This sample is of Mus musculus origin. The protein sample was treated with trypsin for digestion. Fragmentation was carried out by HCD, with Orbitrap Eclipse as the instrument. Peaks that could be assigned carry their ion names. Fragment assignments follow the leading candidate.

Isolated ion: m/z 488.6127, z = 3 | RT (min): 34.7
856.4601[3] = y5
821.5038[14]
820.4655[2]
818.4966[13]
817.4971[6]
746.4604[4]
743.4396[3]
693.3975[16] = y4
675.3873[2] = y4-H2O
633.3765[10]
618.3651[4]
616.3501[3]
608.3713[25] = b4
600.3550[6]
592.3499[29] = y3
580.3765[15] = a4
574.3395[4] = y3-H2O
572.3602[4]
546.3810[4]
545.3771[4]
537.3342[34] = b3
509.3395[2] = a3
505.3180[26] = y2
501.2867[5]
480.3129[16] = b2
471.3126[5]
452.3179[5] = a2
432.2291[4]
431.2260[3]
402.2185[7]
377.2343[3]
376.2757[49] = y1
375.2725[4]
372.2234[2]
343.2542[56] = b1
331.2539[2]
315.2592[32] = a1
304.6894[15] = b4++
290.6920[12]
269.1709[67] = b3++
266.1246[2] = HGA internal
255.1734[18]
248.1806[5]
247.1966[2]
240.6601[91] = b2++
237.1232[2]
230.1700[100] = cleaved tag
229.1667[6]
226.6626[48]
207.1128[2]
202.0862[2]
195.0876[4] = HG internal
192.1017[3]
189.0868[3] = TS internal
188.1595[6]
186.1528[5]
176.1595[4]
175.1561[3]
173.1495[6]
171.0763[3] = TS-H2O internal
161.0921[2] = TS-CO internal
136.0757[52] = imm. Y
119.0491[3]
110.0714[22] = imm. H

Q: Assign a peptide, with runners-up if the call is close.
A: (+229.16)-IHGAYTSEK(+229.16), probability 0.99

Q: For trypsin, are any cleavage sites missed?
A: Missed cleavages: none.

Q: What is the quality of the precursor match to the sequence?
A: Error -1.6 ppm vs. calculated m/z 488.6135.

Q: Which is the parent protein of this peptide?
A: Guanine nucleotide-binding protein-like 1 (Gnl1, P36916), residues 159 to 167.

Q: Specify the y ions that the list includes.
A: y1, y2, y3, y4 and y5.